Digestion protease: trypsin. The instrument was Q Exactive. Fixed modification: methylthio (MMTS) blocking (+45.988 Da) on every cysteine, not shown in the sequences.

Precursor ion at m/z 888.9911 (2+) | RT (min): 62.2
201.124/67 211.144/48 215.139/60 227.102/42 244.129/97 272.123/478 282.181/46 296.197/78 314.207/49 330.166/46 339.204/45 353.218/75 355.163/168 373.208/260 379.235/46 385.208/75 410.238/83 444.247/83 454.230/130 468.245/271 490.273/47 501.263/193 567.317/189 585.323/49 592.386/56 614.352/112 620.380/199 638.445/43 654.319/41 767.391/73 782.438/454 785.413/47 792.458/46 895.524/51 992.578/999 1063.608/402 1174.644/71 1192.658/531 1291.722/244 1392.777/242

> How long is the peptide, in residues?
Number of residues: 18.

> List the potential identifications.
DGVLTVEAPLPALGAPEK (confidence 99%)

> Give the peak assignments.
* 201.124 = internal TV
* 211.144 = internal PL
* 215.139 = internal LT
* 227.102 = internal PE
* 244.129 = a3
* 272.123 = b3
* 282.181 = internal APL
* 296.197 = internal VLT-H2O
* 314.207 = internal VLT
* 330.166 = internal TVE
* 339.204 = internal PALG
* 355.163 = internal GAPE
* 373.208 = y3
* 379.235 = internal APLP
* 385.208 = b4
* 410.238 = internal PALGA
* 444.247 = y4
* 468.245 = b5-H2O
* 501.263 = y5
* 567.317 = b6-H2O
* 585.323 = b6
* 614.352 = y6
* 767.391 = b8-H2O
* 782.438 = y8
* 785.413 = b8
* 895.524 = y9
* 992.578 = y10
* 1063.608 = y11
* 1174.644 = y12-H2O
* 1192.658 = y12
* 1291.722 = y13
* 1392.777 = y14

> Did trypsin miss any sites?
None were missed.

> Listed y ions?
y3, y4, y5, y6, y8, y9, y10, y11, y12, y13 and y14.

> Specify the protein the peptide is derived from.
Alpha-crystallin B chain (LOC103518597, A0A1S4EMS5), residues 171 to 188 (shared; other genes: 1).

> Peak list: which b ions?
b3, b4, b6 and b8.